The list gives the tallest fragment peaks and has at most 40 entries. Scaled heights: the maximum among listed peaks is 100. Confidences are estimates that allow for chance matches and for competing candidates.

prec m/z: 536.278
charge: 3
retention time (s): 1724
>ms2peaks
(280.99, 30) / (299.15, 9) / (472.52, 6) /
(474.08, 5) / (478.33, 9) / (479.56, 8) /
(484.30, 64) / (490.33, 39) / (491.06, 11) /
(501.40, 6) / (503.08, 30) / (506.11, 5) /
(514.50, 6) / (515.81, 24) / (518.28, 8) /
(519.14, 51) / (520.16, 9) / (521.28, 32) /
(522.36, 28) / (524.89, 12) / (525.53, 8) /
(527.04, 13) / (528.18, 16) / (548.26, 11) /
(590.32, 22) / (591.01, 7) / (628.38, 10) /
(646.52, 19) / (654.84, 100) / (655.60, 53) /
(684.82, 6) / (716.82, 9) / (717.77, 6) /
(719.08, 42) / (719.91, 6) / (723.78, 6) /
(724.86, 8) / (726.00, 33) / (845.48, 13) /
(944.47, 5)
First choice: (cam)-LKEAETRAEFAER (0.70); alternatively LK(cam)EAETRAEFAER (0.10)
Localization is not certain.
Explained peaks, assuming the first: 654.84 -> y11++; 719.08 -> y12++; 490.33 -> y8++; 590.32 -> y10++; 628.38 -> b5; 716.82 -> b12++; 299.15 -> b2

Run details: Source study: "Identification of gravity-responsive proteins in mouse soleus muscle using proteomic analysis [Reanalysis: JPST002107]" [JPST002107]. The sample comes from Mus musculus. The sample: strain: C57BL/6J; material: soleus muscle; treatment: hypergravity. Digested with trypsin. The mass spectrometer was LTQ Orbitrap Elite. MS2 resolution: low (0.5 m/z tolerance).